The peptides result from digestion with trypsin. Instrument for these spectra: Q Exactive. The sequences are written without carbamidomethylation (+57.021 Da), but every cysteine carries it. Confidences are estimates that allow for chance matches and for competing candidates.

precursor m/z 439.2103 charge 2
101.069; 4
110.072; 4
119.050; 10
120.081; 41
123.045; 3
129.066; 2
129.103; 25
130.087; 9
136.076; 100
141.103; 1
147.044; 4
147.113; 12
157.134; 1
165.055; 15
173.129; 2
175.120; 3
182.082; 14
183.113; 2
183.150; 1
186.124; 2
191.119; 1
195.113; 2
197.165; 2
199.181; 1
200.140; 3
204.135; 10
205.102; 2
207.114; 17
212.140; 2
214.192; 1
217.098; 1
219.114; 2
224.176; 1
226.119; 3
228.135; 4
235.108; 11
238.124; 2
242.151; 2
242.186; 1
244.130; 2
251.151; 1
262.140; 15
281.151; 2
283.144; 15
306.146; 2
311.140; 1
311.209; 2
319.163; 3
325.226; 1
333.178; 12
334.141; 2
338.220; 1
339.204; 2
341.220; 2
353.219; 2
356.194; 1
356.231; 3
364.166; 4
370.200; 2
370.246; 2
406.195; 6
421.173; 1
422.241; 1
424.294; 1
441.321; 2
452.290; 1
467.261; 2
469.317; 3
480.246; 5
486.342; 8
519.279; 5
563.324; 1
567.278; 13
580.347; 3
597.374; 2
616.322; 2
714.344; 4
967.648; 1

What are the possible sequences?
YFSFADK, 0.99

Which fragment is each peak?
Imm-Y 136.076
Imm-F 120.081
y1-H2O 129.103
internal-FS-CO 207.114
y2 262.140
a2 283.144
y5 567.278
y3 333.178
y1 147.113
internal-FS 235.108
y1-NH3 130.087
y4 480.246
y6 714.344
y2-H2O 244.130
internal-FAD 334.141
internal-SFA 306.146
internal-FA 219.114
internal-SFAD 421.173
internal-FS-H2O 217.098
b2 311.140
internal-FA-CO 191.119